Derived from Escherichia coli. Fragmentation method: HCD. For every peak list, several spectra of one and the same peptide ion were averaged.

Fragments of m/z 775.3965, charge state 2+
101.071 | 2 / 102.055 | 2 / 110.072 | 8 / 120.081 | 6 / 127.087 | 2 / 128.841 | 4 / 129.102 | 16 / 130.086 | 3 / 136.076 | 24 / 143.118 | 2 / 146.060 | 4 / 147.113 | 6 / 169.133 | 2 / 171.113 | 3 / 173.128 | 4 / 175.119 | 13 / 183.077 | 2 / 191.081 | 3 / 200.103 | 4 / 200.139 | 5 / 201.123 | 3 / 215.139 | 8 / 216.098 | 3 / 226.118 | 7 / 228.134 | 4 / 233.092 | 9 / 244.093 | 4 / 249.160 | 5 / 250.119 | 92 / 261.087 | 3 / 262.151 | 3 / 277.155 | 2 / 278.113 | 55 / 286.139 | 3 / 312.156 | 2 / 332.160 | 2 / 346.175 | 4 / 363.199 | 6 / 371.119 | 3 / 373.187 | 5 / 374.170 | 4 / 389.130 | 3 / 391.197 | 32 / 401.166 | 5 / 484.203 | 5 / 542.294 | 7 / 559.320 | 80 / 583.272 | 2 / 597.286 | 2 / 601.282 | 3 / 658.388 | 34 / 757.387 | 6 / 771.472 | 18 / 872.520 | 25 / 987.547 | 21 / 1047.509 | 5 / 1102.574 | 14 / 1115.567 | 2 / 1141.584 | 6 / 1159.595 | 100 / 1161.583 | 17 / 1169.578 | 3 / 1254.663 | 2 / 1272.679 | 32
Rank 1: NYIGDDTIVPVTSR
Match confidence: near certain
Elemental formula: C67H108N18O24 | Share of listed intensity explained: 81% | Backbone bonds with an ion: 11 of 13 | Stretches of unproven order: N1-Y2, P10-V11
Peaks accounted for:
y1	175.119
y2	262.151
y3	363.199
y5	559.320
y6	658.388
y7	771.472
y8	872.520
y9	987.547
y10	1102.574
y11	1159.595
y12	1272.679
b2	278.113
b3	391.197
y3-17	346.175
y5-17	542.294
y11-18	1141.584
y12-18	1254.663
b2-17	261.087
b3-18	373.187
b3-17	374.170
b11-18	1169.578
a2	250.119
internal-IG-28	143.118
internal-IG	171.113
internal-VT-28	173.128
internal-VT	201.123
internal-TI	215.139
internal-YI-28	249.160
internal-YI	277.155
internal-IGD	286.139
internal-GDDT	389.130
internal-IGDD	401.166
Y immonium	136.076